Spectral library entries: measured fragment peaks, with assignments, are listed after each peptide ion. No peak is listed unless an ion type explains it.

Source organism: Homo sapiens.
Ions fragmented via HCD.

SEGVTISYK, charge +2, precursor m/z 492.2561
    147.113[9] y1
    159.076[11] EG-CO internal
    187.071[7] EG internal
    187.144[5] TI-CO internal
    189.087[64] a2
    201.123[5] VT internal
    215.139[5] TI internal
    217.082[35] b2
    240.134[7] GVT-H2O internal
    251.102[5] SY internal
    258.145[8] GVT internal
    274.103[19] b3
    310.176[11] y2
    397.208[33] y3
    510.293[11] y4
    611.340[40] y5
    710.409[9] y6
    767.429[100] y7
    878.465[4] y8-H2O
Conf.: 99%